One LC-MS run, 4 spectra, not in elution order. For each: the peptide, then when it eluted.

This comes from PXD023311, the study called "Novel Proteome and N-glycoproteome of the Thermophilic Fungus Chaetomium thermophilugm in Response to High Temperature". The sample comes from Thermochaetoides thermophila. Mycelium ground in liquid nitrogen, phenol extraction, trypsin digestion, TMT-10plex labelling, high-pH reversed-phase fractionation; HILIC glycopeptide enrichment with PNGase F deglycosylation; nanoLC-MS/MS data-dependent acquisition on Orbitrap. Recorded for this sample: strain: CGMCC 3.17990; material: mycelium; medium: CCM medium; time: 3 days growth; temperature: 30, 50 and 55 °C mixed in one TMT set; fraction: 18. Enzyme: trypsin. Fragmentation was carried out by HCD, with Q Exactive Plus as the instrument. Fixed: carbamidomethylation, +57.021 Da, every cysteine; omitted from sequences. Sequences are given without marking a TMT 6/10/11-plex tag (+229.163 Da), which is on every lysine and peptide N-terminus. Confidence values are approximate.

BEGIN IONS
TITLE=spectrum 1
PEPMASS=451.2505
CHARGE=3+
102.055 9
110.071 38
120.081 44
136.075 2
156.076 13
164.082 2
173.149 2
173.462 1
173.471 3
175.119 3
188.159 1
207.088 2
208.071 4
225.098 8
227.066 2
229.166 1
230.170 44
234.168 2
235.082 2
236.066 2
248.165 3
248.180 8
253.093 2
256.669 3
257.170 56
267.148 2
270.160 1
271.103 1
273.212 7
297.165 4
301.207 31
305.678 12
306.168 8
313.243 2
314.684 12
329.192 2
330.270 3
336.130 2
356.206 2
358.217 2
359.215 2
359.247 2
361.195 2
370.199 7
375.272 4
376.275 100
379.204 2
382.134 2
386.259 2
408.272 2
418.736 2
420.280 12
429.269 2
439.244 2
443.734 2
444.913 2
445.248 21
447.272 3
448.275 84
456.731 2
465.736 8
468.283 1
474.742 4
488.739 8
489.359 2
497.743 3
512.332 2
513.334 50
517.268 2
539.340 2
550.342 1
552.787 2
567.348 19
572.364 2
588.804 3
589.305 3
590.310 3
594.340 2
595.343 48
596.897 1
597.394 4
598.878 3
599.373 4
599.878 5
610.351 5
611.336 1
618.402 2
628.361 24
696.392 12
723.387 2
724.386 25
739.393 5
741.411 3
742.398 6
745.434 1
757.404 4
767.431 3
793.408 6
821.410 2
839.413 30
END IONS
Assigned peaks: 376.28 = y1; 448.28 = b2; 257.17 = y2++; 513.33 = y2; 595.34 = b3; 120.08 = Imm-F; 230.17 = cleaved tag; 110.07 = Imm-H; 301.21 = b1; 839.41 = b5; 724.39 = b4; 628.36 = y3; 445.25 = prec-H2O+++; 567.35 = a3; 314.68 = y3++; 696.39 = a4; 420.28 = a2; 102.06 = Imm-E; 225.10 = int(N[Deamidated]H-CO); 488.74 = b6++; 306.17 = y3-NH3++; 273.21 = a1; 370.20 = y4-H2O++; 739.39 = y4-H2O; 610.35 = y3-H2O; 757.40 = y4; 517.27 = y6-H2O++; 443.73 = y5-H2O++; 253.09 = int(N[Deamidated]H); 359.25 = y1-NH3; 382.13 = int(EN[Deamidated]H); 379.20 = y4++; 611.34 = y3-NH3
Hits:
#1 AFFEN[Deamidated]HK - high
Elution time: 17.9 minutes

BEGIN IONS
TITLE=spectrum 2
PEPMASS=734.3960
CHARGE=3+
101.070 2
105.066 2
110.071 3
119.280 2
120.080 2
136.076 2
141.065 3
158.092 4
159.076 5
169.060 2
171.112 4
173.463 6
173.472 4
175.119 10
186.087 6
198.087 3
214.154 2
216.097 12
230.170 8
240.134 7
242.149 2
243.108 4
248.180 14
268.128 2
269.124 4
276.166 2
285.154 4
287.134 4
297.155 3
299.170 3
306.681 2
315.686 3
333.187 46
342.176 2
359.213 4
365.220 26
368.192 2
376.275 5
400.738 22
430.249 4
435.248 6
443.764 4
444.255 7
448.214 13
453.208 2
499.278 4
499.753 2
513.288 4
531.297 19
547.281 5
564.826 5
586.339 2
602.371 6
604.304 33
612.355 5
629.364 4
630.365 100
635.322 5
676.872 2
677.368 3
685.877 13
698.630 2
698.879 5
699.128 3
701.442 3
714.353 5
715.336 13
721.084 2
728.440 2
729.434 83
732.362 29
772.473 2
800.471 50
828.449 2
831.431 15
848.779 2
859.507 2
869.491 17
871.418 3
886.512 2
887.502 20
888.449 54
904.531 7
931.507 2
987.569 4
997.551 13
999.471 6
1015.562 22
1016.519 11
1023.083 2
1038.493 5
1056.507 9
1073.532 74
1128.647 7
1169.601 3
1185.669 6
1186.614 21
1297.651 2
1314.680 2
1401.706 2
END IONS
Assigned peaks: 630.37 = b4; 729.43 = b5; 1073.53 = y11; 888.45 = y9; 800.47 = b6; 333.19 = y3; 604.30 = y6; 732.36 = y7; 1015.56 = b8; 1186.61 = y12; 887.50 = b7; 531.30 = b3; 869.49 = b7-H2O; 831.43 = y8; 997.55 = b8-H2O; 448.21 = y4; 715.34 = y7-NH3; 216.10 = y4-NH3++; 1016.52 = y10; 175.12 = y1; 1056.51 = y11-NH3; 230.17 = cleaved tag; 1128.65 = b9; 186.09 = int(GQ); 1185.67 = b10; 602.37 = a4; 612.36 = b4-H2O; 159.08 = int(AS); 714.35 = y7-H2O; 547.28 = y5; 269.12 = int(ASQ-H2O); 171.11 = int(VA); 243.11 = int(GQG); 287.13 = int(ASQ); 987.57 = a8; 359.21 = b1; 158.09 = y1-NH3; 285.15 = int(QGV); 513.29 = b3-H2O; 430.25 = b2; 701.44 = a5; 299.17 = int(QLG); 871.42 = y9-NH3; 141.07 = int(AS-H2O); 342.18 = int(GQGV); 499.75 = y10-H2O++; 276.17 = y2; 1297.65 = y13-NH3; 1314.68 = y13; 772.47 = a6; 214.15 = int(QL-CO); 859.51 = a7; 1401.71 = y14; 101.07 = Imm-Q; 242.15 = int(QL)
Hits:
#1 EATVVASQLGQGVQGVN[Deamidated]GTR - high
Elution time: 21.9 minutes

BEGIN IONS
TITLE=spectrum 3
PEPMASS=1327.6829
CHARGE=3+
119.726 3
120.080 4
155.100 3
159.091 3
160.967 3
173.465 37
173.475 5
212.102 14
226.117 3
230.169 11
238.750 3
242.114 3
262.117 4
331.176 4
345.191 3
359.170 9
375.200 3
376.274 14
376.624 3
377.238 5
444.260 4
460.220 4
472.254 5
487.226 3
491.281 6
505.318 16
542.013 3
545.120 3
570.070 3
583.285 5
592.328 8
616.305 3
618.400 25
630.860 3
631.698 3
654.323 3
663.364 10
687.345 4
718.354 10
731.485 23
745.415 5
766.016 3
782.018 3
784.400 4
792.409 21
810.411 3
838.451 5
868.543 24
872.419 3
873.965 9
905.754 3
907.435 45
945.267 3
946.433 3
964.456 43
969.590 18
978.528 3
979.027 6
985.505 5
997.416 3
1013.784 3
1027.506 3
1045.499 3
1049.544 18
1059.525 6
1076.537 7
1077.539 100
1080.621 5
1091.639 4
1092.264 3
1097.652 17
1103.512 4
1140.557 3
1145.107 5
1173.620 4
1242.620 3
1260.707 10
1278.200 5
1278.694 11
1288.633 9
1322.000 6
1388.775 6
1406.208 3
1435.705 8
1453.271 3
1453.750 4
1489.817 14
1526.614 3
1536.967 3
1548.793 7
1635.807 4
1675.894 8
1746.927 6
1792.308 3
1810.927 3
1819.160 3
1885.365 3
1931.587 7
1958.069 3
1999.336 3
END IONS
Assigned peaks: 1077.54 = b8; 907.44 = b6; 964.46 = b7; 618.40 = y3; 868.54 = y5; 731.49 = y4; 792.41 = b5; 969.59 = y6; 1049.54 = a8; 1097.65 = y7; 505.32 = y2; 212.10 = int(PN); 1489.82 = y10; 376.27 = y1; 230.17 = cleaved tag; 663.36 = b4; 1260.71 = y8; 1288.63 = b10; 359.17 = int(PNF); 873.97 = y12++; 1675.89 = y11; 592.33 = b3; 1435.71 = b11; 1548.79 = b12; 1388.78 = y9; 1322.00 = prec-NH3+++; 491.28 = b2; 1746.93 = y12; 1059.53 = b8-H2O; 979.03 = y14-NH3++; 745.42 = y10++; 1145.11 = y17++; 838.45 = y11++; 1080.62 = y7-NH3; 472.25 = int(IPNF); 377.24 = b1; 1173.62 = y18++; 1635.81 = b13; 120.08 = Imm-F; 262.12 = int(NF); 242.11 = int(SGP); 375.20 = int(NFL); 978.53 = y14-H2O++; 616.31 = int(PNFLSG); 946.43 = b7-H2O; 226.12 = int(GPA); 159.09 = Imm-W; 487.23 = int(AWTQ); 630.86 = y8++
Hits:
#1 FNTAEN[Deamidated]GIPNFLSGPAFNIAWTQYQTHLIEK - high
Elution time: 35.2 minutes

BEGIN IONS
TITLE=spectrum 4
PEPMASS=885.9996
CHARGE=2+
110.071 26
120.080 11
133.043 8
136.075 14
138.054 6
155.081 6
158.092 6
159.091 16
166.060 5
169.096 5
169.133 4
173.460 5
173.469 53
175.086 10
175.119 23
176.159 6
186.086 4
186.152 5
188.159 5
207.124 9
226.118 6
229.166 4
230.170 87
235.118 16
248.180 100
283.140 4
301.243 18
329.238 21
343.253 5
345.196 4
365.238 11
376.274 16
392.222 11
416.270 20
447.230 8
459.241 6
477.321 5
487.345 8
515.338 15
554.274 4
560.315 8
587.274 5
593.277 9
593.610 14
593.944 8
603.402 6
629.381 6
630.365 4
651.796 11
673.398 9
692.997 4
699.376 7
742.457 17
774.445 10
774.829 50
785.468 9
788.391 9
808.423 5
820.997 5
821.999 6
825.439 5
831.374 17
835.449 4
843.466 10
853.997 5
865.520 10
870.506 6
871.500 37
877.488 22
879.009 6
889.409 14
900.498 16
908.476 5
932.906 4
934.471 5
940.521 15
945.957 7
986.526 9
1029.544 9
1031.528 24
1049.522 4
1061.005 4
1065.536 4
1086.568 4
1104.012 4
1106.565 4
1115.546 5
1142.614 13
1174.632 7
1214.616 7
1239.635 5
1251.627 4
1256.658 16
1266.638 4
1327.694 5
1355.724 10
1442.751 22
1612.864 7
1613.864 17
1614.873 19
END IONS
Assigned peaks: 230.17 = cleaved tag; 871.50 = y8; 175.12 = y1; 1442.75 = y14; 877.49 = prec-NH3++; 329.24 = b1; 416.27 = b2; 301.24 = a1; 742.46 = y7; 900.50 = b7; 1256.66 = y12; 515.34 = b3; 1142.61 = y11; 1355.72 = y13; 785.47 = b6; 986.53 = y9; 1029.54 = b8; 487.35 = a3; 1214.62 = b10; 629.38 = b4; 158.09 = y1-NH3; 1327.69 = b11; 1239.64 = y12-NH3; 1086.57 = b9
Hits:
#1 VSVNGVDQ[Deamidated]GQLVGIR - high
Elution time: 23.5 minutes